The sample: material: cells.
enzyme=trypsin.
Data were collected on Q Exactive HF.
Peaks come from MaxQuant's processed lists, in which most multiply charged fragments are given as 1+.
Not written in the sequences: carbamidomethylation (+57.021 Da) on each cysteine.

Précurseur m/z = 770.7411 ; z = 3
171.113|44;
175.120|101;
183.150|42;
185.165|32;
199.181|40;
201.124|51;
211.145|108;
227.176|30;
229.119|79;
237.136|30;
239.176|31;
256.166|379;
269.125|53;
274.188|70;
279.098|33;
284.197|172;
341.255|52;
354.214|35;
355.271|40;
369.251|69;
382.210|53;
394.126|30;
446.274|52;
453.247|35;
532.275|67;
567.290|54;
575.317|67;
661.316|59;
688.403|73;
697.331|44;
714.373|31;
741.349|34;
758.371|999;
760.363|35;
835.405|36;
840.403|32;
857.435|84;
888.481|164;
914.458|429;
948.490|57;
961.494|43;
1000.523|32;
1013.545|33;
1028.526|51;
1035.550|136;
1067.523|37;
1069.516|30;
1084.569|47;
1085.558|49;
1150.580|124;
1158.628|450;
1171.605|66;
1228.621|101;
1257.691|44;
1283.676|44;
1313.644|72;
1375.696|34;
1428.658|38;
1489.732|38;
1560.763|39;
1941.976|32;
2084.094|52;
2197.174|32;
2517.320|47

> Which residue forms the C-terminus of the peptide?
R, that is, arginine.

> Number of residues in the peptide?
Residues: 23.

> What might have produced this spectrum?
AALLPGNIANFGSGLGVPEEEVR [very high, 99%]

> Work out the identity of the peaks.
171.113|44 internal GL;
175.120|101 y1;
183.150|42 internal LP-CO;
185.165|32 unassigned;
199.181|40 internal LL-CO;
201.124|51 internal EV-CO;
211.145|108 internal LP;
227.176|30 internal LL;
229.119|79 internal EV;
237.136|30 unassigned;
239.176|31 unassigned;
256.166|379 b3;
269.125|53 internal PGN;
274.188|70 y2;
279.098|33 unassigned;
284.197|172 unassigned;
341.255|52 a4;
354.214|35 unassigned;
355.271|40 unassigned;
369.251|69 b4;
382.210|53 internal LPGN;
394.126|30 unassigned;
446.274|52 unassigned;
453.247|35 internal PGNIA;
532.275|67 y4;
567.290|54 internal PGNIAN;
575.317|67 unassigned;
661.316|59 y5;
688.403|73 unassigned;
697.331|44 unassigned;
714.373|31 unassigned;
741.349|34 y6-NH3;
758.371|999 y6;
760.363|35 unassigned;
835.405|36 unassigned;
840.403|32 y7-NH3;
857.435|84 y7;
888.481|164 unassigned;
914.458|429 y8;
948.490|57 unassigned;
961.494|43 unassigned;
1000.523|32 unassigned;
1013.545|33 unassigned;
1028.526|51 unassigned;
1035.550|136 unassigned;
1067.523|37 unassigned;
1069.516|30 unassigned;
1084.569|47 y10;
1085.558|49 unassigned;
1150.580|124 unassigned;
1158.628|450 unassigned;
1171.605|66 y11;
1228.621|101 y12;
1257.691|44 unassigned;
1283.676|44 b14;
1313.644|72 unassigned;
1375.696|34 y13;
1428.658|38 unassigned;
1489.732|38 y14;
1560.763|39 y15;
1941.976|32 y19;
2084.094|52 unassigned;
2197.174|32 unassigned;
2517.320|47 unassigned

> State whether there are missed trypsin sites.
No, none.